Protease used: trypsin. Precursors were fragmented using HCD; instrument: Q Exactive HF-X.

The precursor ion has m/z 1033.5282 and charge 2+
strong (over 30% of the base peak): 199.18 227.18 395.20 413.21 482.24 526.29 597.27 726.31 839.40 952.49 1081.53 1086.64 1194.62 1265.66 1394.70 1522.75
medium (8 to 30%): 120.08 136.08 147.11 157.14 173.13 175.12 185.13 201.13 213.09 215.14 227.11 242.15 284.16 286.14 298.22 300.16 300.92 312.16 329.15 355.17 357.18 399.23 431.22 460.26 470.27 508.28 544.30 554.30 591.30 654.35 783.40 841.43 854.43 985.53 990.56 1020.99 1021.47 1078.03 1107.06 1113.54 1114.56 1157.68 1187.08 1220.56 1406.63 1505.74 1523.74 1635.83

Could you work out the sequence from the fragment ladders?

The precursor at m/z 1033.5282, charge 2+, has a neutral mass of 2065.042 Da.

y ions read from the C-terminal end; the starting point is water plus a proton (19.018):
y1 175.12: +156.10 = R
y3 395.20: +220.08 = a gap, perhaps G + Y
y4 482.24: +87.04 = S
y5 597.27: +115.03 = maybe D
y6 726.31: +129.04 = E
y7 839.40: +113.09 = L/I
y8 952.49: +113.09 = L/I
y9 1081.53: +129.04 = E
y10 1194.62: +113.09 = L/I
y11 1265.66: +71.04 = A
y12 1394.70: +129.04 = E
y13 1522.75: +128.05 = Q
y14 1635.83: +113.08 = L/I
Step from the last y ion to MH+: 430.22 = an unassigned stretch

b ladder, starting at 1.007 for a proton, read from the N-terminus:
b ion 431.22: +430.21 = an unassigned stretch
b ion 544.30: +113.08 = L/I
b ion 985.53: +441.23 = an unassigned stretch
b ion 1114.56: +129.03 = E

These steps get as far as [430.21 Da]LQEALELLE[115.03 Da]S[220.08 Da]R, leaving the gaps open. L = Leu or Ile.

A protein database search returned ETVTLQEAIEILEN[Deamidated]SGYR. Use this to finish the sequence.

430.21 Da is ETVT, whose residues add up to 430.206.
115.03 Da is N[Deamidated], whose residues add up to 115.027.
220.08 Da is GY, whose residues add up to 220.085.
Calculated mass 2065.022 Da; observed 2065.042 Da.

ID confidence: 99%
What each peak is: 482.24 -> y4, 1081.53 -> y9, 839.40 -> y7, 1194.62 -> y10, 227.18 -> internal IL, 199.18 -> internal IL-28, 597.27 -> y5, 1394.70 -> y12, 413.21 -> b4-18, 395.20 -> y3, 1265.66 -> y11, 726.31 -> y6, 952.49 -> y8, 1522.75 -> y13, 526.29 -> b5-18, 185.13 -> internal AI, 157.14 -> internal AI-28, 312.16 -> b3-18, 201.13 -> internal TV, 213.09 -> b2-18, 431.22 -> b4, 242.15 -> internal LQ, 985.53 -> b9, 1505.74 -> y13-17, 783.40 -> b7-18, 854.43 -> b8-18, 173.13 -> internal TV-28, 1635.83 -> y14, 1114.56 -> b10, 175.12 -> y1, 329.15 -> internal QEA, 136.08 -> imm(Y), 544.30 -> b5, 215.14 -> internal TL, 654.35 -> b6-18